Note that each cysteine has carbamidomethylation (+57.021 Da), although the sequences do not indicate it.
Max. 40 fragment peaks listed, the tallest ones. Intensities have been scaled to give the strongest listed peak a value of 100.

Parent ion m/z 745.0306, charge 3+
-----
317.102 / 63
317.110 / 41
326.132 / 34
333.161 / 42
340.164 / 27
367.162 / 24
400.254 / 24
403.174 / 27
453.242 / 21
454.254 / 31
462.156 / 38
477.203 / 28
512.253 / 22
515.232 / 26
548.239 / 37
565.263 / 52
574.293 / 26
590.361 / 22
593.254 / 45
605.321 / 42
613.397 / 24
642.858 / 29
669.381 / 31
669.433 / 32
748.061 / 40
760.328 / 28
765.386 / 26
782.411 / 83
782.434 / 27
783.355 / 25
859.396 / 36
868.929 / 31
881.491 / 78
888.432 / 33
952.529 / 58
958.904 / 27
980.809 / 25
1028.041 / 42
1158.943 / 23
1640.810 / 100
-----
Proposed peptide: DNSYLPNQEGYAVNAVFGFK 90%
Formula: C102H145N25O32
Mass error: +9.5 ppm
Explained intensity: 27%
Bonds covered: 4 of 19
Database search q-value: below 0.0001
Source protein: SusC-like TonB-dependent receptor (Fjoh_4671, A5FAV4)
Precursor neutral mass: 2232.070 Da
Order not fixed by the main ion series: D1-S3, Y4-L5, P6-Y11, V13-K20
What each peak is:
- b3, 317.110
- int PNQ, 340.164
- a5, 565.263
- b5, 593.254
- y8, 881.491
- y9, 952.529
- y15, 1640.810

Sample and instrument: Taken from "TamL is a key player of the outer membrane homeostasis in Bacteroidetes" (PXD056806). Material from Flavobacterium johnsoniae was analysed. Sample details: medium: CYE medium. The proteins were cleaved with trypsin. These spectra were measured on timsTOF Pro.